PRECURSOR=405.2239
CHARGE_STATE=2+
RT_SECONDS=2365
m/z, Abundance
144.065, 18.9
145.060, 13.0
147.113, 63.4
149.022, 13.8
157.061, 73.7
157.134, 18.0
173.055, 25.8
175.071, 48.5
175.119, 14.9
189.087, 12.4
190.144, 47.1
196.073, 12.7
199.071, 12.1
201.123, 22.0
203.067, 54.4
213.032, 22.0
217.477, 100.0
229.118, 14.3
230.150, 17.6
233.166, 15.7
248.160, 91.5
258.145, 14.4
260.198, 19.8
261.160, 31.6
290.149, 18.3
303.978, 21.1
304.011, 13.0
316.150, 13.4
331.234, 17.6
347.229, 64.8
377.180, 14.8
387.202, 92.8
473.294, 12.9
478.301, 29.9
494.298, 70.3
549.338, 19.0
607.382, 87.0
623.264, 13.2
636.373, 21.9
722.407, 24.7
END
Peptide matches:
- SDLFVTK (confidence 0.99)
Formula: C37H60N8O12; Intensity explained: 47%; Bond coverage: 6 of 6; Protein: DmX-like protein 2 (dmxl2, U5U756); Residues: 1138-1144; Protein's organism: Danio rerio
Peak labels: 147.113 is y(1) +K; 248.160 is y(2) +T; 347.229 is y(3) +V; 494.298 is y(4) +F; 607.382 is y(5) +L; 722.407 is y(6) +D; 203.067 is b(2) +SD; 316.150 is b(3) +L; 230.150 is y(2)-H2O; 175.071 is a(2); 201.123 is internal VT; 229.118 is internal DL; 233.166 is internal LF-CO; 261.160 is internal LF
Probable second peptide in the scan: DGSAFALK (2+, m/z 404.71): 173.055 is b(2); 260.198 is y(2); 331.234 is y(3); 478.301 is y(4); 549.338 is y(5); 636.373 is y(6)

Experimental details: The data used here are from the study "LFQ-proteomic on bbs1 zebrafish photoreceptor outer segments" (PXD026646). organism=Danio rerio. Proteins were cut into peptides with trypsin. Recorded with HCD fragmentation (instrument: Q Exactive HF).